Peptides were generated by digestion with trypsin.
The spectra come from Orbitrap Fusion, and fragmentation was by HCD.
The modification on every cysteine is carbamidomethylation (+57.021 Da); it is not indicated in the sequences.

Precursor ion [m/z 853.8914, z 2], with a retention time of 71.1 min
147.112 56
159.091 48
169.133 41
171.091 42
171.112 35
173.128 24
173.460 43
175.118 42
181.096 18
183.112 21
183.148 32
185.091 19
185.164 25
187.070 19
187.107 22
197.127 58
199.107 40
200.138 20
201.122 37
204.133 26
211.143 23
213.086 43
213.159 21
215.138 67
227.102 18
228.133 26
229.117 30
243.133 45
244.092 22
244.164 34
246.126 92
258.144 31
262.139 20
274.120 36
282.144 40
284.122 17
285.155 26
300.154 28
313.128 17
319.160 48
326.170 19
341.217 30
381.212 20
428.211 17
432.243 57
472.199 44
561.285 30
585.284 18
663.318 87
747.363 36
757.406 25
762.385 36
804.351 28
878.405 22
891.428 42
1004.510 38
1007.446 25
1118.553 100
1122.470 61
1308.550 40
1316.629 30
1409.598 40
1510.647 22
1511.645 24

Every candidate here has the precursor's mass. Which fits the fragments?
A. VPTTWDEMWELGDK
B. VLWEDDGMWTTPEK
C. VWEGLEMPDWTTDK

The answer is A. b and y ions matched to peaks: 14 for A, 4 for B and 4 for C.

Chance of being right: 0.99
Fragment ions:
  147.112 y1
  159.091 immonium W
  169.133 a2
  197.127 b2
  262.139 y2
  282.144 int PTT-H2O
  300.154 int PTT
  319.160 y3
  381.212 b4-H2O
  432.243 y4
  561.285 y5
  747.363 y6
  804.351 y13²⁺
  878.405 y7
  1007.446 y8
  1122.470 y9
  1308.550 y10
  1409.598 y11
  1510.647 y12
  1511.645 y12 13C